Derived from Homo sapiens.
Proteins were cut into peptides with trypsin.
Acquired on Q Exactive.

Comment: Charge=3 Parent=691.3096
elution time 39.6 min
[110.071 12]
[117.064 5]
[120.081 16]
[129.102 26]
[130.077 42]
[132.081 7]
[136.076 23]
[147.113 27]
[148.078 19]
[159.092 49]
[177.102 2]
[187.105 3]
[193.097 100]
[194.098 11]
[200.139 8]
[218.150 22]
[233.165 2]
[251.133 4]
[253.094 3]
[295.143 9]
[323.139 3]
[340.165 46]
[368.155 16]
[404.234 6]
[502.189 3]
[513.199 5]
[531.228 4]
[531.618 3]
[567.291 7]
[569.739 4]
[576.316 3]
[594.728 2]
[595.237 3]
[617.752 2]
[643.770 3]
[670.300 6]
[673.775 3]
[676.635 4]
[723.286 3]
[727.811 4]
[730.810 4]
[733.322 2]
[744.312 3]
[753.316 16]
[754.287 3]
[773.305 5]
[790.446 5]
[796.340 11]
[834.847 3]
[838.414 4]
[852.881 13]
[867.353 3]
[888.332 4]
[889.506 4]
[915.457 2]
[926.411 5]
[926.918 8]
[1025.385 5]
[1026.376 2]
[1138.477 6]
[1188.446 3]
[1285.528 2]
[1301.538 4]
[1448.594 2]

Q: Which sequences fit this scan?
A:
1. (+57.02)-YFLHDDRDDGVDYWAK - 85%

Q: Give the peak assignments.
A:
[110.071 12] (imm H)
[117.064 5] (none)
[120.081 16] (imm F)
[129.102 26] (y1-H2O)
[130.077 42] (none)
[132.081 7] (none)
[136.076 23] (imm Y)
[147.113 27] (y1)
[148.078 19] (none)
[159.092 49] (imm W)
[177.102 2] (none)
[187.105 3] (none)
[193.097 100] (a1)
[194.098 11] (none)
[200.139 8] (y2-H2O)
[218.150 22] (y2)
[233.165 2] (none)
[251.133 4] (none)
[253.094 3] (internal HD)
[295.143 9] (none)
[323.139 3] (none)
[340.165 46] (a2)
[368.155 16] (b2)
[404.234 6] (y3)
[502.189 3] (internal DDRD)
[513.199 5] (none)
[531.228 4] (y13 3+)
[531.618 3] (none)
[567.291 7] (y4)
[569.739 4] (none)
[576.316 3] (none)
[594.728 2] (none)
[595.237 3] (none)
[617.752 2] (b9 2+)
[643.770 3] (none)
[670.300 6] (y11 2+)
[673.775 3] (none)
[676.635 4] (none)
[723.286 3] (none)
[727.811 4] (y12 2+)
[730.810 4] (none)
[733.322 2] (b5)
[744.312 3] (b12-H2O 2+)
[753.316 16] (b12 2+)
[754.287 3] (none)
[773.305 5] (none)
[790.446 5] (none)
[796.340 11] (y13 2+)
[834.847 3] (b13 2+)
[838.414 4] (y7)
[852.881 13] (y14 2+)
[867.353 3] (none)
[888.332 4] (none)
[889.506 4] (none)
[915.457 2] (none)
[926.411 5] (y15 2+)
[926.918 8] (y15 2+ isotope)
[1025.385 5] (none)
[1026.376 2] (none)
[1138.477 6] (none)
[1188.446 3] (none)
[1285.528 2] (none)
[1301.538 4] (none)
[1448.594 2] (none)